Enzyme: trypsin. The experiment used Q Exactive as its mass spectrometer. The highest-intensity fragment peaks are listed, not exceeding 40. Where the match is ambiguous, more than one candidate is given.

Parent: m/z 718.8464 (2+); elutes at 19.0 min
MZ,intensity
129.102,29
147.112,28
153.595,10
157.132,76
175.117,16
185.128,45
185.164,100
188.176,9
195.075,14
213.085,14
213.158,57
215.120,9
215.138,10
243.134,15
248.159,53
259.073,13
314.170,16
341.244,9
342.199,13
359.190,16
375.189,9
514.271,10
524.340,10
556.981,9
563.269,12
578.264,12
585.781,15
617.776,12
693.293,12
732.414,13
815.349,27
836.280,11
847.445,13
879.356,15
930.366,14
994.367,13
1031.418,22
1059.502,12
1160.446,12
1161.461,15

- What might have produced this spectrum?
  * ALEM[Oxidation]EDNKLETK, 99%

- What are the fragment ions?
  y1 = 147.11, y2 = 248.16, y6 = 732.41, y7 = 847.45, b2 = 185.13, b3 = 314.17, y1-H2O = 129.10, y3-H2O = 359.19, y10-H2O++ = 617.78, b8-NH3 = 930.37, a2 = 157.13

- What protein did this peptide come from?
  Putative Ferredoxin-NADP(+) reductase (NITMOv2_2087, A0A0K2GCC5), residues 266 to 277.

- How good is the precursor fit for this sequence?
  m/z (calc) = 718.8505; error = -5.7 ppm.